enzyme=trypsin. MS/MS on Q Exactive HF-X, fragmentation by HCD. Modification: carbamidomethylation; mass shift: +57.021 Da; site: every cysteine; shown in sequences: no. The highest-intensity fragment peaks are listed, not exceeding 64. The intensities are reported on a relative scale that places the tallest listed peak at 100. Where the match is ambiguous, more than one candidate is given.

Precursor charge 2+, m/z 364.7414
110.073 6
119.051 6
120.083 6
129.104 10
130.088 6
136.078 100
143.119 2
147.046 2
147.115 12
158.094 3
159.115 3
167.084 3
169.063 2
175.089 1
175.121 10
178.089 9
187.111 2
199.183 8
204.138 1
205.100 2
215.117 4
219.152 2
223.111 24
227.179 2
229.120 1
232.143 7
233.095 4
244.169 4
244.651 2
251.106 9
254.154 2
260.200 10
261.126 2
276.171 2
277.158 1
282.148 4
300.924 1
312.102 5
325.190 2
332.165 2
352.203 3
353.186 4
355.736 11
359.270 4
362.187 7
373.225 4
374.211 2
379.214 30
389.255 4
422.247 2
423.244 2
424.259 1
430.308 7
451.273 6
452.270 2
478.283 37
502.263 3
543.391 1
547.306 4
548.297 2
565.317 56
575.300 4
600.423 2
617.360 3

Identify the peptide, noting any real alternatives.
QGLAVLK
Probability: 99%

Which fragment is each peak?
y1 147.115; y2 260.200; y3 359.270; y4 430.308; y5 543.391; y1-18 129.104; y1-17 130.088; b2-17 169.063; b3-17 282.148; b4-18 352.203; b4-17 353.186; b5-18 451.273; a2 158.094; p-18^2 355.736

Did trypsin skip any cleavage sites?
It has none.

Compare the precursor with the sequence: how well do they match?
The calculated m/z equals 364.7369; accordingly, the error equals +12.4 ppm.

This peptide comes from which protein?
Single-stranded-DNA-specific exonuclease RecJ (recJ, A0AAW9JRD0, Carnobacterium maltaromaticum), residues 245 to 251.

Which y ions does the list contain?
y1, y2, y3, y4 and y5.